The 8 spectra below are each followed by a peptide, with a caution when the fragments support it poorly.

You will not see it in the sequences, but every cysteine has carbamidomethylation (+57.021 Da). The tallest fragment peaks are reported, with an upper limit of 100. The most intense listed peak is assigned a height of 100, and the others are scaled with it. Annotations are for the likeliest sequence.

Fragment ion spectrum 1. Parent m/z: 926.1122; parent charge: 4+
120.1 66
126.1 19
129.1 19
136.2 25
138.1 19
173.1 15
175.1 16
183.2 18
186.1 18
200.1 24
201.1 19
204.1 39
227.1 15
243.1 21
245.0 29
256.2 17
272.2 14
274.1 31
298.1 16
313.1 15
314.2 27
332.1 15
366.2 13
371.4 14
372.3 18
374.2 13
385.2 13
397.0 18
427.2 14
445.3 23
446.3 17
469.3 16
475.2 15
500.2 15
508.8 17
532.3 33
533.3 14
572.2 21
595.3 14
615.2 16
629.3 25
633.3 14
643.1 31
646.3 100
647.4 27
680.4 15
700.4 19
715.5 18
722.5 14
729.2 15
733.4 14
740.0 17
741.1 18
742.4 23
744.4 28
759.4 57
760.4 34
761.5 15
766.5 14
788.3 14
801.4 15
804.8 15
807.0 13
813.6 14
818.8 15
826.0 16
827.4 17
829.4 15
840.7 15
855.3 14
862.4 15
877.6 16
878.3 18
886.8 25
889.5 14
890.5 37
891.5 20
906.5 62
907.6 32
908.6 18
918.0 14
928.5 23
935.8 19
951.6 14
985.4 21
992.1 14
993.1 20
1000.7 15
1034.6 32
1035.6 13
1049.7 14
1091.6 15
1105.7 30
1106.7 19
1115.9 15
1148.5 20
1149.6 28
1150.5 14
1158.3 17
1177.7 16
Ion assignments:
| m/z | ion |
|---|---|
| 175.1 | y1 +R |
| 274.1 | y2 +V |
| 445.3 | y4 +GN |
| 532.3 | y5 +S |
| 646.3 | y6 +N |
| 759.4 | y7 +L |
| 906.5 | y8 +F |
| 1034.6 | y9 +Q |
| 1105.7 | y10 +A |
| 256.2 | b2 +VR |
| 385.2 | b3 +E |
| 500.2 | b4 +D |
| 615.2 | b5 +D |
| 744.4 | b6 +E |
| 742.4 | y7-NH3 |
| 889.5 | y8-NH3 |
| 935.8 | b16-H3PO4(2+) |
| 120.1 | Imm-F |
| 533.3 | y5 M+1 |
| 647.4 | y6 M+1 |
| 760.4 | y7 M+1 |
| 907.6 | y8 M+1 |
| 1035.6 | y9 M+1 |
| 1106.7 | y10 M+1 |
What it could be:
1. VREDDEDS(ph)DDDGS(ph)DEEIDESLAAQFLNSGNVR - tentative
2. VREDDEDS(ph)DDDGSDEEIDES(ph)LAAQFLNSGNVR - doubtful
3. VREDDEDSDDDGS(ph)DEEIDES(ph)LAAQFLNSGNVR - doubtful
Protein: E3 ubiquitin-protein ligase TRIP12 (TRIP12, Q14669)

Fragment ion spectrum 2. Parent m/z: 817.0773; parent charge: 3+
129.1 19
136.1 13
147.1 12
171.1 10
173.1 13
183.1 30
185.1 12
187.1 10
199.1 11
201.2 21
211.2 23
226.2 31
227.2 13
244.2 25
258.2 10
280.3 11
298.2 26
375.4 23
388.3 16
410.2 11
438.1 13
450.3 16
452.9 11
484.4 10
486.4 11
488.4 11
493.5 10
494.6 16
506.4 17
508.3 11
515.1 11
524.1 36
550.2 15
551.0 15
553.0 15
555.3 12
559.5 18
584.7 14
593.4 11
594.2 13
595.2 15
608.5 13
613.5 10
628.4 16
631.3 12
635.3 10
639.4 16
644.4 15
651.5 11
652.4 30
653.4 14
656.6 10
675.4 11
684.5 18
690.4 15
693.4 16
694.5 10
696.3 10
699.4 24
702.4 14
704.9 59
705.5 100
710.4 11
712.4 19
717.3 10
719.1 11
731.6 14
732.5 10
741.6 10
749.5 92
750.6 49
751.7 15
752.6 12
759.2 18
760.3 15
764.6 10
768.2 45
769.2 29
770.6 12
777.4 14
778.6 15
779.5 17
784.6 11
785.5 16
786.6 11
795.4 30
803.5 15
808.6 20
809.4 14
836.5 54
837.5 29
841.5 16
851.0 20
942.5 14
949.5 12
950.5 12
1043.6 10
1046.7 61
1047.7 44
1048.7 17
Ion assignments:
| m/z | ion |
|---|---|
| 147.1 | y1 +K |
| 244.2 | y2 +P |
| 555.3 | y5 +PLT |
| 652.4 | y6 +P |
| 749.5 | y7 +P |
| 836.5 | y8 +S |
| 949.5 | y9 +L |
| 1046.7 | y10 +P |
| 524.1 | y10(2+) |
| 201.2 | b2 +LS |
| 298.2 | b3 +P |
| 639.4 | b6 +FHG |
| 608.5 | b11(2+) |
| 129.1 | y1-H2O |
| 226.2 | y2-H2O |
| 183.1 | b2-H2O |
| 795.4 | b8-H3PO4 |
| 559.5 | b11-H3PO4(2+) |
| 173.1 | a2 or y3(2+) |
| 784.6 | parent-H3PO4(3+) |
| 750.6 | y7 M+1 |
| 837.5 | y8 M+1 |
| 1047.7 | y10 M+1 |
What it could be:
1. LSPFHGSS(ph)PPQSTPLSPPPLTPK - tentative
2. LSPFHGS(ph)SPPQSTPLSPPPLTPK - doubtful
3. LSPFHGSSPPQS(ph)TPLSPPPLTPK - doubtful
4. LSPFHGSSPPQST(ph)PLSPPPLTPK - doubtful
Protein: Dedicator of cytokinesis protein 5 (DOCK5, Q9H7D0)

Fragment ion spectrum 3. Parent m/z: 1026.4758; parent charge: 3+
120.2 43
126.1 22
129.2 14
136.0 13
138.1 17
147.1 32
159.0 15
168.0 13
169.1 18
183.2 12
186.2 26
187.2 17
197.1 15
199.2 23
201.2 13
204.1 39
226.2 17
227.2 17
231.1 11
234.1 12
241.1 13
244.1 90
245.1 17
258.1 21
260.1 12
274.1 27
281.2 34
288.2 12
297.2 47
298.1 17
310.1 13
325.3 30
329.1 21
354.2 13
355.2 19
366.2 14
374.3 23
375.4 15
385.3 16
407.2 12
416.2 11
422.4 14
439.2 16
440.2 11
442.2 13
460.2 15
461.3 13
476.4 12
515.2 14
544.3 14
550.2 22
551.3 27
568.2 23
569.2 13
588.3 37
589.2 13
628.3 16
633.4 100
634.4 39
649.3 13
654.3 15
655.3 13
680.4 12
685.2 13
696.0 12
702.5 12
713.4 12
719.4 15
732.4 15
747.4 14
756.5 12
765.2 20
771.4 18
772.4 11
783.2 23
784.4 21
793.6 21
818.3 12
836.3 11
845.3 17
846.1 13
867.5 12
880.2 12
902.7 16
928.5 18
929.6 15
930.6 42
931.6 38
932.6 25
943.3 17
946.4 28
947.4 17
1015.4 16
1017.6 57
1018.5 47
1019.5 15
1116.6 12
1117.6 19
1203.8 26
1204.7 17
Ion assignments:
| m/z | ion |
|---|---|
| 147.1 | y1 +K |
| 260.1 | y2 +L |
| 407.2 | y3 +F |
| 204.1 | y3(2+) |
| 633.4 | y5 +PE |
| 732.4 | y6 +V |
| 930.6 | y8 +PT |
| 1017.6 | y9 +S |
| 1116.6 | y10 +V |
| 1203.8 | y11 +S |
| 1117.6 | y21(2+) |
| 943.3 | b8 |
| 902.7 | b16(2+) |
| 169.1 | b2-H2O |
| 385.3 | b4-H3PO4 |
| 649.3 | b6-H3PO4 |
| 946.4 | b9-H3PO4 |
| 288.2 | a3 |
| 120.2 | Imm-F |
| 634.4 | y5 M+1 |
| 947.4 | b9-H3PO4 M+1 |
| 1018.5 | y9 M+1 |
| 1204.7 | y11 M+1 |
What it could be:
1. VSES(ph)PS(ph)PVTTNTPAQFASVSPTVPEFLK - tentative
2. VSES(ph)PSPVTTNT(ph)PAQFASVSPTVPEFLK - doubtful
3. VS(ph)ESPS(ph)PVTTNTPAQFASVSPTVPEFLK - doubtful
4. VSESPS(ph)PVTTNT(ph)PAQFASVSPTVPEFLK - doubtful

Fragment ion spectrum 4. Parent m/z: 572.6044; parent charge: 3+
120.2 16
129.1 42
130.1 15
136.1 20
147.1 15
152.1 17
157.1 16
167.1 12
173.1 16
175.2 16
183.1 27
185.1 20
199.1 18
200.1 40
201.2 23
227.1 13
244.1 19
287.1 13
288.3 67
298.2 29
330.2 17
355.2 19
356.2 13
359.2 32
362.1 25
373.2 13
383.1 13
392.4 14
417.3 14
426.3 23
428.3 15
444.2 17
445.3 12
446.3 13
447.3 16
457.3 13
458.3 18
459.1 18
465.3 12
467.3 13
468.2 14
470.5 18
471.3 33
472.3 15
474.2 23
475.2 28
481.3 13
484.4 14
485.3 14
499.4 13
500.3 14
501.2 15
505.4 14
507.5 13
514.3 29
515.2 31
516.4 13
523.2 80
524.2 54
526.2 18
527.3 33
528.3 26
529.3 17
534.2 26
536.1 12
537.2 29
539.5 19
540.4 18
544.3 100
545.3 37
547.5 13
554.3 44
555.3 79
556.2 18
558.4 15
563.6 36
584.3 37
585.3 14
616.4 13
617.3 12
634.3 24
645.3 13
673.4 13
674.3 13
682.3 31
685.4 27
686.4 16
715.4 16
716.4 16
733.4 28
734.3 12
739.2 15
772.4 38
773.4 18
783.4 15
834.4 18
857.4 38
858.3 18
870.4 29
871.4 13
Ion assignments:
| m/z | ion |
|---|---|
| 175.2 | y1 +R |
| 359.2 | y3 +PS |
| 526.2 | y4 +S(ph) |
| 682.3 | y6 +GV |
| 783.4 | y7 +T |
| 870.4 | y8 +S |
| 200.1 | b2 +AQ |
| 287.1 | b3 +S |
| 471.3 | b5 +PS |
| 634.3 | b6 +Y |
| 733.4 | b7 +V |
| 467.3 | b9(2+) +IS |
| 244.1 | y2-H2O |
| 428.3 | y4-H3PO4 |
| 527.3 | y5-H3PO4 |
| 584.3 | y6-H3PO4 |
| 685.4 | y7-H3PO4 |
| 183.1 | b2-NH3 |
| 716.4 | b7-NH3 |
| 715.4 | y13(2+) or b7-H2O |
| 136.1 | Imm-Y |
| 585.3 | y6-H3PO4 M+1 |
| 686.4 | y7-H3PO4 M+1 |
| 734.3 | b7 M+1 |
| 871.4 | y8 M+1 |
What it could be:
1. AQSPSYVISTGVS(ph)PSR - fairly confident
Modifications: phosphorylation on S13
Molecular formula: C70H115N20O28P
Bond coverage: 11 of 15
Protein: Plakophilin-4 (PKP4, Q99569)

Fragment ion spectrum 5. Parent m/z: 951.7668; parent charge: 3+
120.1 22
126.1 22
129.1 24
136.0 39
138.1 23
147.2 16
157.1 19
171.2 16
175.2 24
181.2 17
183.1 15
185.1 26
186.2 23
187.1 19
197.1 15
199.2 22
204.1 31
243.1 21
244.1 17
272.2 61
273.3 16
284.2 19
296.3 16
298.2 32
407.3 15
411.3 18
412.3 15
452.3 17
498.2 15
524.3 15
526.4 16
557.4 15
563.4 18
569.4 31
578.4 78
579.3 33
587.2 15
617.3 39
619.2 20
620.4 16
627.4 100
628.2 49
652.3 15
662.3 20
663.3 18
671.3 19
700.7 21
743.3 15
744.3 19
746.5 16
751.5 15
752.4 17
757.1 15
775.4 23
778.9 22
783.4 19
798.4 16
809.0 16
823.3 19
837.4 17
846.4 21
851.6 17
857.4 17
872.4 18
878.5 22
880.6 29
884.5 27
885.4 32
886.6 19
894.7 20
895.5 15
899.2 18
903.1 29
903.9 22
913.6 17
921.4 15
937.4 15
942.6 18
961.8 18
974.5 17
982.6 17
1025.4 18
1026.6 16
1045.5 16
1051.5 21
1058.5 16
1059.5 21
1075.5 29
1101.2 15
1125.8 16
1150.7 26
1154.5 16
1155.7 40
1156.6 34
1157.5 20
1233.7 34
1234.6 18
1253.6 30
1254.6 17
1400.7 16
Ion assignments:
| m/z | ion |
|---|---|
| 175.2 | y1 +R |
| 272.2 | y2 +P |
| 783.4 | y6 |
| 1059.5 | y8 +YL |
| 1156.6 | y9 +P |
| 1253.6 | y10 +P |
| 627.4 | y10(2+) |
| 185.1 | b2 +SP |
| 298.2 | b3 +L |
| 411.3 | b4 +L |
| 569.4 | b6 +SA |
| 880.6 | b9 +SHS |
| 937.4 | b10 +G |
| 1051.5 | b11 +N |
| 1150.7 | b12 +V |
| 557.4 | y5-H3PO4 |
| 798.4 | y7-H3PO4 |
| 878.5 | y7-H2O |
| 1058.5 | y9-H3PO4 |
| 1155.7 | y10-H3PO4 |
| 578.4 | y10-H3PO4(2+) |
| 775.4 | b8-H2O |
| 1233.7 | b13-H3PO4 |
| 617.3 | b13-H3PO4(2+) |
| 157.1 | a2 or y1-H2O |
| 526.4 | b11(2+) or y4 |
| 136.0 | Imm-Y |
| 1157.5 | y9 M+1 |
| 1234.6 | b13-H3PO4 M+1 |
| 1254.6 | y10 M+1 |
What it could be:
1. SPLLSASHSGNVT(ph)PTAPPYLQESS(ph)PR - leaning
2. SPLLSASHSGNVT(ph)PTAPPYLQES(ph)SPR - doubtful
Protein: Type 2 phosphatidylinositol 4,5-bisphosphate 4-phosphatase (PIP4P2, Q8N4L2)

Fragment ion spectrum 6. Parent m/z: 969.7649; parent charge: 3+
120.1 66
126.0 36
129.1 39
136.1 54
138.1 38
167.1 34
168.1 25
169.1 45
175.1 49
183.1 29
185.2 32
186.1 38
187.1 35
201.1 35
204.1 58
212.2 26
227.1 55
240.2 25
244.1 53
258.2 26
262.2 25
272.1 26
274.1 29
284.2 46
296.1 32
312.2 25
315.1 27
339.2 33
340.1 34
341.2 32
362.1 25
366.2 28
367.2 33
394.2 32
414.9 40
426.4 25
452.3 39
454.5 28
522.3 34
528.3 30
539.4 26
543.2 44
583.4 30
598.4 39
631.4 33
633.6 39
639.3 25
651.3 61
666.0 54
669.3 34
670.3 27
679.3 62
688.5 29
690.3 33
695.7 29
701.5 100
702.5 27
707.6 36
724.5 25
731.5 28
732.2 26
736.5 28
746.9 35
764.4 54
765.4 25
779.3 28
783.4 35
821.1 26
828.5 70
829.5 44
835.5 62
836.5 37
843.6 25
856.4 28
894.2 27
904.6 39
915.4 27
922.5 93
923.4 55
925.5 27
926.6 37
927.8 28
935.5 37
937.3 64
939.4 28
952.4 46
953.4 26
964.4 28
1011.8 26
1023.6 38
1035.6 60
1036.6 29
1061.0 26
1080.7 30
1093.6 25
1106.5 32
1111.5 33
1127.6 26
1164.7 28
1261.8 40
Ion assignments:
| m/z | ion |
|---|---|
| 175.1 | y1 +R |
| 522.3 | y4 +EAF |
| 651.3 | y5 +E |
| 764.4 | y6 +L |
| 835.5 | y7 +A |
| 922.5 | y8 +S |
| 1035.6 | y9 +L |
| 1164.7 | y10 +E |
| 1261.8 | y11 +P |
| 679.3 | b5 |
| 340.1 | b5(2+) |
| 952.4 | b8 +SEG |
| 669.3 | b13(2+) |
| 894.2 | y18-H3PO4(2+) |
| 339.2 | b3-H3PO4 |
| 925.5 | b9-H3PO4 |
| 1111.5 | b11-H3PO4 |
| 731.5 | b15-H2O(2+) |
| 129.1 | a1 |
| 1023.6 | b21-H3PO4(2+) or b9 |
| 937.3 | parent-H3PO4(3+) |
| 120.1 | Imm-F |
| 765.4 | y6 M+1 |
| 836.5 | y7 M+1 |
| 923.4 | y8 M+1 |
| 953.4 | b8 M+1 |
| 1036.6 | y9 M+1 |
What it could be:
1. RLS(ph)LESEGAGEGAAAS(ph)PELSALEEAFR - fairly confident
Modifications: phosphorylation on S3 and phosphorylation on S16
Molecular formula: C116H189N33O50P2
Bond coverage: 12 of 26
Protein: Tubulin polymerization-promoting protein (TPPP, O94811)

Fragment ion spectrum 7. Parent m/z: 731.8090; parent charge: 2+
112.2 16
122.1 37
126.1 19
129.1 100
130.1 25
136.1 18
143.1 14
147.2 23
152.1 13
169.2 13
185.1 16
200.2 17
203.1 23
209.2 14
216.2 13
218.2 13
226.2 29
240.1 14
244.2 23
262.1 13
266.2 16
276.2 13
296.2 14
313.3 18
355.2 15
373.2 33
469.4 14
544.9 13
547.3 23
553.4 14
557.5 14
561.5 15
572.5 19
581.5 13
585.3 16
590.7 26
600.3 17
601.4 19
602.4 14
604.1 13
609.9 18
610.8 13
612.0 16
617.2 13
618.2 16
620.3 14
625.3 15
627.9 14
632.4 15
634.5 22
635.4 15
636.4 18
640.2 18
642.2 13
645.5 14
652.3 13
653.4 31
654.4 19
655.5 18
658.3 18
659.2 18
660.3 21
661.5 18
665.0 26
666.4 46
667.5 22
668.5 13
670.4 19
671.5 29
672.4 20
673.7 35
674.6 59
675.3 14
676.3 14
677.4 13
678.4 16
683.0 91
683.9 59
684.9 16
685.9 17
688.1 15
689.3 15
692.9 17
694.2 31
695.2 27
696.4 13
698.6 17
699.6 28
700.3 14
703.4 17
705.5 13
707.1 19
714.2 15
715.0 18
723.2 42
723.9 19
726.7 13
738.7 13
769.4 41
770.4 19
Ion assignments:
| m/z | ion |
|---|---|
| 203.1 | y2 +PS |
| 585.3 | y5 +KS(ph)S |
| 769.4 | y7 +PS |
| 674.6 | y12(2+) |
| 244.2 | b2 +DK |
| 373.2 | b3 +E |
| 547.3 | b5 +SS |
| 226.2 | b2-H2O |
| 355.2 | b3-H2O |
| 216.2 | a2 |
| 683.0 | parent-H3PO4(2+) |
| 723.2 | parent-H2O(2+) |
| 770.4 | y7 M+1 |
What it could be:
1. DKESSFPSKS(ph)SPS - leaning
2. DKESSFPSKSS(ph)PS - doubtful
3. DKESSFPS(ph)KSSPS - doubtful
Protein: Sodium-driven chloride bicarbonate exchanger (SLC4A10, Q6U841)

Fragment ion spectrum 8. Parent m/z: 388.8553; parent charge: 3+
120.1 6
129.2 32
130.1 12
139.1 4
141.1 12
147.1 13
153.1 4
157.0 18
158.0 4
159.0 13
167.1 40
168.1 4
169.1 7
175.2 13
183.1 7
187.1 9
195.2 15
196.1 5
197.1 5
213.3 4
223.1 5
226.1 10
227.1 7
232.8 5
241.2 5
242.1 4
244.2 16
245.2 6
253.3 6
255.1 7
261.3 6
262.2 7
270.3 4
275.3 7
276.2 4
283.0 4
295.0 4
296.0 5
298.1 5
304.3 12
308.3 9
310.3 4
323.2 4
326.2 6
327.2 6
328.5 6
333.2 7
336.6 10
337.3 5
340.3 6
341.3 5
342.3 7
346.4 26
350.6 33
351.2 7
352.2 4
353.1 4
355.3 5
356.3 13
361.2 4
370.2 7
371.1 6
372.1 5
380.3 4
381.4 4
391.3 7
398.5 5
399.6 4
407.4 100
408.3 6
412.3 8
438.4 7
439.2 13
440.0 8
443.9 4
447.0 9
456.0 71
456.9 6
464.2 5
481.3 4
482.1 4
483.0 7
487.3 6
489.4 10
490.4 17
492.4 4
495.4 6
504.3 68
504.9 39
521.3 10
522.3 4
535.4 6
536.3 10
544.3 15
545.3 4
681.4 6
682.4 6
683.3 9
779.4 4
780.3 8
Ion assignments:
| m/z | ion |
|---|---|
| 175.2 | y1 +R |
| 333.2 | y3 +AS |
| 167.1 | y3(2+) |
| 487.3 | y5 +PG |
| 544.3 | y6 +G |
| 350.6 | y7(2+) +R |
| 407.4 | y8(2+) +L |
| 456.0 | y9(2+) +P |
| 304.3 | y9(3+) |
| 255.1 | b2 +SS(ph) |
| 683.3 | y7-NH3 |
| 490.4 | y10-H3PO4(2+) |
| 157.0 | b2-H3PO4 or y1-H2O |
| 244.2 | y5(2+) or y2-H2O |
| 356.3 | parent-H3PO4(3+) |
| 545.3 | y6 M+1 |
What it could be:
1. SS(ph)PLRGPGASR - fairly confident
2. S(ph)SPLRGPGASR - doubtful
Modifications: phosphorylation on S2
Molecular formula: C44H78N17O18P
Bond coverage: 7 of 10
Protein: Myelin-associated oligodendrocyte basic protein (MOBP, Q13875)

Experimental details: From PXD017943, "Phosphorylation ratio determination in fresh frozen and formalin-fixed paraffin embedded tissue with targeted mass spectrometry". Origin (species): Homo sapiens. Instrument | Orbitrap Fusion Lumos. Fragments were measured at unit resolution, so match them within 0.5 m/z.